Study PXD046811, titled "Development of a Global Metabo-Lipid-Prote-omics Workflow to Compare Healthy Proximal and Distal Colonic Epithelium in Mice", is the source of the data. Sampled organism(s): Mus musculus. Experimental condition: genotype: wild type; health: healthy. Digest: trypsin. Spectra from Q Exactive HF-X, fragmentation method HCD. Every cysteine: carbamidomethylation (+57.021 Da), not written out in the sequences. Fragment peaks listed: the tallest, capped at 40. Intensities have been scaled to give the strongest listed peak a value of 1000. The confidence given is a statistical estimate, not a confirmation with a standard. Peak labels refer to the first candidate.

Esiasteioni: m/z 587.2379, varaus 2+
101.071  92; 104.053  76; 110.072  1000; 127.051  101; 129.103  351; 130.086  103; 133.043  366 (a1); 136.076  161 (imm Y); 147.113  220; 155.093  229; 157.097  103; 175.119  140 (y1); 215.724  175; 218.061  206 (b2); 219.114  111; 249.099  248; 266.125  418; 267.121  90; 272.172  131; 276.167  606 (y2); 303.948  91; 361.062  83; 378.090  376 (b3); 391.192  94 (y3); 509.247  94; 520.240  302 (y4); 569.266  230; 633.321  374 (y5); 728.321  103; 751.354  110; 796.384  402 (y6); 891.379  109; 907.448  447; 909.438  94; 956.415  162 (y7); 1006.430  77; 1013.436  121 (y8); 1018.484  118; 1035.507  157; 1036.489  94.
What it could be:
1. CGCYIEDTR, probability 99%
Mods: only the fixed ones | Error: +1.9 ppm | Share of listed intensity explained: 39% | Backbone bonds with an ion: 8 of 8 | From protein: Mucin-2 (Muc2, Q80Z19) | Residues: 1185-1193 | Stretches of unproven order: none